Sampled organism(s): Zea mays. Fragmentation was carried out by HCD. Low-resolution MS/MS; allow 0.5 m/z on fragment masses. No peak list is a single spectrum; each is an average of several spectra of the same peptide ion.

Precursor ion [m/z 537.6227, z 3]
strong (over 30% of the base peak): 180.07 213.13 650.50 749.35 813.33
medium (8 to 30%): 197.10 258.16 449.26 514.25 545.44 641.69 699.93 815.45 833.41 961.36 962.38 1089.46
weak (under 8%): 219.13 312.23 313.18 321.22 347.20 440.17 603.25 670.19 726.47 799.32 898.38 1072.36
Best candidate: LVVPLQYHQEQEK (confident, 99%)
Elemental formula: C73H115N19O22
Share of listed intensity explained: 63%
Bond coverage: 6 of 12
Protein: DNA-directed RNA polymerase subunit beta'' (rpoC2, P16025)
Position in protein: 578-590
Organism: Zea mays
Order taken from the database: P4-L5, H8-K13
Peak identities: {"650.50": "y10++", "213.13": "b2", "813.33": "b7", "749.35": "y12++", "961.36": "y7", "699.93": "y11++", "962.38": "y7 M+1", "641.69": "y10-NH3++ or y10-H2O++", "1089.46": "y8", "545.44": "y8++", "258.16": "y2-H2O", "1072.36": "y8-NH3", "312.23": "b3", "321.22": "y7+++"}